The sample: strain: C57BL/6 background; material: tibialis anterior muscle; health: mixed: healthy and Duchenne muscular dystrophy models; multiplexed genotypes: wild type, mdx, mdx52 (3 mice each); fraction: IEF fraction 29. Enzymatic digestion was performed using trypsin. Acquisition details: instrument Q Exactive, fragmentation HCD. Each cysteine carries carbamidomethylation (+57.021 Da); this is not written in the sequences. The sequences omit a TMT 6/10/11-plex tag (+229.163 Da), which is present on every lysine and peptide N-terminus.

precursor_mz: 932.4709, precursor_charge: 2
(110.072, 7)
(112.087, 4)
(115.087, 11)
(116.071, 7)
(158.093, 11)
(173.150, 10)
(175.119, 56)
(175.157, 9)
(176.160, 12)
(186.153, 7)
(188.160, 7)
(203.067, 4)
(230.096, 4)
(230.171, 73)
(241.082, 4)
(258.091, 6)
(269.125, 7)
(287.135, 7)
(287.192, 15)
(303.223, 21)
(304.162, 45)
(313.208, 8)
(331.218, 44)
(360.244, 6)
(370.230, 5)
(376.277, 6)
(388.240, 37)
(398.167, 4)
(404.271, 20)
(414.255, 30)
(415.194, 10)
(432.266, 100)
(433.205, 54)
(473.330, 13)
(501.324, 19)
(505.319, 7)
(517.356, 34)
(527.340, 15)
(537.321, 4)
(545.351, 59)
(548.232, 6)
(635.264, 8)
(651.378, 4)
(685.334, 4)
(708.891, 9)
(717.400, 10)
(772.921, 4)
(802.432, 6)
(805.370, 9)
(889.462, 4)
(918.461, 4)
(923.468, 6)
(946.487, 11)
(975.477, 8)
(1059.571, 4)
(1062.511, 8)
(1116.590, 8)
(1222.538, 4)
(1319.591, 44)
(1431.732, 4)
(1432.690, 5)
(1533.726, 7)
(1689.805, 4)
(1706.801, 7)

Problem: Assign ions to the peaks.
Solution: 112.087 imm. R-NH3; 158.093 y(1)-NH3; 175.119 y(1); 203.067 SD internal; 230.096 PC-CO internal; 230.171 tag ion; 258.091 PC internal; 287.135 y(2)-NH3; 303.223 a(1); 304.162 y(2); 331.218 b(1); 404.271 a(2); 414.255 b(2)-H2O; 415.194 y(3)-H2O; 432.266 b(2); 433.205 y(3); 517.356 a(3); 527.340 b(3)-H2O; 545.351 b(3); 548.232 y(4); 635.264 y(5); 802.432 b(5); 805.370 y(7); 889.462 b(6); 918.461 y(8); 923.468 precursor-H2O 2+; 946.487 b(7); 975.477 y(9); 1059.571 b(8); 1062.511 y(10); 1116.590 b(9); 1222.538 y(11); 1319.591 y(12); 1431.732 b(12); 1533.726 y(14)

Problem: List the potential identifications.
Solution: TTLPCSGLGISDEER [0.99]